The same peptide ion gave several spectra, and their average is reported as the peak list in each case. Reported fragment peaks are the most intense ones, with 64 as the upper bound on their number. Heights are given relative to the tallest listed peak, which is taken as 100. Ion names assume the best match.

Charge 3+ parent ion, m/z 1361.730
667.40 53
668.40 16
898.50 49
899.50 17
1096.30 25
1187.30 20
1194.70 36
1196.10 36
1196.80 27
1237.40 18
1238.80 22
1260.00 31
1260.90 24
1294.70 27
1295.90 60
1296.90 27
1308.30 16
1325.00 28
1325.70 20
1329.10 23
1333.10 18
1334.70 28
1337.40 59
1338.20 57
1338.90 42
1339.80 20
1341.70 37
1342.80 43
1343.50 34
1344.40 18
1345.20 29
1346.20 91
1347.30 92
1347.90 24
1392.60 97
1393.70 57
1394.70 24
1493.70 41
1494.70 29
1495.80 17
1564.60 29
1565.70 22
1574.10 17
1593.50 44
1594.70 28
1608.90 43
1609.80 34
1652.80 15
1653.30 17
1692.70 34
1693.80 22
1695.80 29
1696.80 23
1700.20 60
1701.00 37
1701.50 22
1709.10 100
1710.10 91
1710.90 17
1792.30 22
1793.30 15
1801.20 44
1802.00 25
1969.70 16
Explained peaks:
667.40  y7
668.40  y7 M+1
898.50  b8
899.50  b8 M+1
1096.30  b22^2
1187.30  b24-H2O^2
1194.70  y25^2
1196.10  b24^2
1260.00  b25^2
1294.70  y27^2
1295.90  b26^2 or y14
1346.20  b27^2
1392.60  y15
1393.70  y15 M+1
1493.70  y16
1494.70  y16 M+1
1564.60  b32-H2O^2 or y17
1593.50  y34^2
1608.90  b16 or b33^2
1652.80  b34^2
1692.70  y18
1693.80  y18 M+1
1695.80  b17
1696.80  b17 M+1
1700.20  y36^2 or b35-H2O^2
1709.10  b35^2
1801.20  b37^2
Peptide call: YRLPPGVDPAAVTSALSPEGVLSIQATPASAQASLPSPPAAK
Reliability: 90%
Could also be: n/a
PTMs: none; Formula: C182H296N48O58; Intensity explained: 50%; Bond coverage: 11 of 41; Species: Rattus norvegicus; Order not fixed by the main ion series: Y1-D8, P9-A15, L16-S17, P18-L22, S23-I24, P28-S34, P36-S37, P38-K42

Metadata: Species sampled: Rattus norvegicus. Fragmentation by CID. Expect fragment mass errors of up to 0.5 m/z.